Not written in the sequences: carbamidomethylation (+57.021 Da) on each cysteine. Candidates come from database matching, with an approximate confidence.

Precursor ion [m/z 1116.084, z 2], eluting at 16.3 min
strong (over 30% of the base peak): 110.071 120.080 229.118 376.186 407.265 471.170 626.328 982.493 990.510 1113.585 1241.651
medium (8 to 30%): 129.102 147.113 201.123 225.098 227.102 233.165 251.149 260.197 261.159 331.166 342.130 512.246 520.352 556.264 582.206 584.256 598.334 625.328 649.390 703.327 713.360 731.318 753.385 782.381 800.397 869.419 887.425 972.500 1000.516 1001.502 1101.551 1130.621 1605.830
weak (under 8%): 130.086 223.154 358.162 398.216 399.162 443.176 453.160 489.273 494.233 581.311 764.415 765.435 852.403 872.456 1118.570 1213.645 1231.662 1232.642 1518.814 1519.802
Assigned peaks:
147.113 → y1
260.197 → y2
407.265 → y3
520.352 → y4
649.390 → y5
764.415 → y6
990.510 → y8
1118.570 → y9
1231.662 → y10
1518.814 → y13
1605.830 → y14
229.118 → b2
376.186 → b3
489.273 → b4
626.328 → b5
713.360 → b6
800.397 → b7
887.425 → b8
1000.516 → b9
1113.585 → b10
1241.651 → b11
129.102 → y1-H2O
130.086 → y1-NH3
972.500 → y8-H2O
1101.551 → y9-NH3
1213.645 → y10-H2O
782.381 → b7-H2O
869.419 → b8-H2O
982.493 → b9-H2O
201.123 → a2
598.334 → a5
223.154 → internal LH-CO
225.098 → internal HS
227.102 → internal PE
233.165 → internal IF-CO
251.149 → internal LH
261.159 → internal IF
342.130 → internal PED
358.162 → internal DEL
398.216 → internal FLH
399.162 → internal HSSS
471.170 → internal PEDE
584.256 → internal PEDEL
110.071 → imm H
120.080 → imm F
Ranked matches: {"DIFLHSSSLLQPEDELFLK": "very strong, 99%"}
Theoretical neutral mass: 2230.1522 Da
Matched intensity: 85%
Cleavages seen: 16 of 18
Measured neutral mass: 2230.153 Da

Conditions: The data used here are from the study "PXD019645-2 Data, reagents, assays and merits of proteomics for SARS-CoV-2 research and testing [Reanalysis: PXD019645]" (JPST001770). Proteolytic enzyme: trypsin. Measurements were performed with Orbitrap Fusion Lumos as the instrument.